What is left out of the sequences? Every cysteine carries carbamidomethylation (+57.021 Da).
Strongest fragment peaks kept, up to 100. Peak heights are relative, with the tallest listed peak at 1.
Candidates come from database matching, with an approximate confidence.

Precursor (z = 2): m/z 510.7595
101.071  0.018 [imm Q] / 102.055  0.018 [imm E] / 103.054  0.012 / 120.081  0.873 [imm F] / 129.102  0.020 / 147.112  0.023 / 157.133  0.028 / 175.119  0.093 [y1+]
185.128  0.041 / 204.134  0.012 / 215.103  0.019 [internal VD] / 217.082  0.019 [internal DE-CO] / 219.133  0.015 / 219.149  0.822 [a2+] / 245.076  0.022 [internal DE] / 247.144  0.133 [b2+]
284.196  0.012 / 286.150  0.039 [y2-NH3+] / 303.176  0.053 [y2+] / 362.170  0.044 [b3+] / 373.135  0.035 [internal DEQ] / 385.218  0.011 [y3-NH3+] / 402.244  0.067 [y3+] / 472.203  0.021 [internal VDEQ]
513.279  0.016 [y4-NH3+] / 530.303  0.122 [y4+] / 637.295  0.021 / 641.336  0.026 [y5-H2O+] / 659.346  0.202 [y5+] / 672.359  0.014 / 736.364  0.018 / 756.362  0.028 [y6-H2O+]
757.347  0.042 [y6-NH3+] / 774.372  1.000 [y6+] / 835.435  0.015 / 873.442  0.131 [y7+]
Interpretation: FVDEQVQR
Certainty: almost certain
Other candidates: n/a
PTMs: none | Bond coverage: 7 of 7 | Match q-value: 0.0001 | Neutral mass: 1019.504 Da | Order not shown by the fragments: none

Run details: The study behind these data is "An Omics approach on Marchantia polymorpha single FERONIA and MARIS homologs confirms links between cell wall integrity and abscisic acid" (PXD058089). The origin of the sample is Marchantia polymorpha. Experimental condition: run type: fraction series; material: thallus with rhizoids; pooled conditions: Tak-1, Tak-2, Mpfer-1, Mpmri-1; extract: strong cation exchange fractionation; fraction: SCX fraction 5. Protease: trypsin. Instrument: Q Exactive Plus (fragmentation by HCD).